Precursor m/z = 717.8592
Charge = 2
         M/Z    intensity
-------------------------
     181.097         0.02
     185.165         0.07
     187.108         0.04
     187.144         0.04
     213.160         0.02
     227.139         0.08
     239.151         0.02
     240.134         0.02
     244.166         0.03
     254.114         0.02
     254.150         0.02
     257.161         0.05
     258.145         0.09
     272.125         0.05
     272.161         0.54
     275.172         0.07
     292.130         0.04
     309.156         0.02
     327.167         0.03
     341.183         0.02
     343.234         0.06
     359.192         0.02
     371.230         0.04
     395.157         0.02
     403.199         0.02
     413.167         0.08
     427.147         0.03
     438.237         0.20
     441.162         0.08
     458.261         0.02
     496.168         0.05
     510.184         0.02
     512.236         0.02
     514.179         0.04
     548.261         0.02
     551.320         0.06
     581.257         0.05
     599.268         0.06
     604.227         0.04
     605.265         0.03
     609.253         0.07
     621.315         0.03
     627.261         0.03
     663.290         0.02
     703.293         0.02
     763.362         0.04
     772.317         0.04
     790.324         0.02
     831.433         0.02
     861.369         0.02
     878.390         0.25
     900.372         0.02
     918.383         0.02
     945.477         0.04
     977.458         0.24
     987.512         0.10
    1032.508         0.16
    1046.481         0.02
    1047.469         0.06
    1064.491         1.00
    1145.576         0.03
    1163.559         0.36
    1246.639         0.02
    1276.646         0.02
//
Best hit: TGLVSVDD(-h2o)DIYQK (45%); alternatively TGLVSVDDD(-h2o)IYQK (45%); alternatively anything else (10%)
Ion assignments (top candidate): 275.172 y2, 438.237 y3, 551.320 y4, 763.362 y6, 878.390 y7, 977.458 y8, 1064.491 y9, 1163.559 y10, 1276.646 y11, 272.161 b3, 371.230 b4, 458.261 b5, 257.161 y2-H2O, 258.145 y2-NH3, 861.369 y7-NH3, 1046.481 y9-H2O, 1047.469 y9-NH3, 254.150 b3-H2O, 244.166 a3, 343.234 a4, 185.165 LV-CO internal, 187.108 VS internal, 213.160 LV internal, 292.130 YQ internal, 427.147 VDD(-h2o)D internal, 441.162 DD(-h2o)DI internal

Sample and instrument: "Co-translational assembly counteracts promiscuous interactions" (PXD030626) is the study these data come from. Sample source (organism): Saccharomyces cerevisiae. Experimental condition: material: affinity pull-down eluate. Digestion was done with trypsin. Instrument = Orbitrap Fusion Lumos. Peaks come from MaxQuant's processed lists, in which most multiply charged fragments are given as 1+.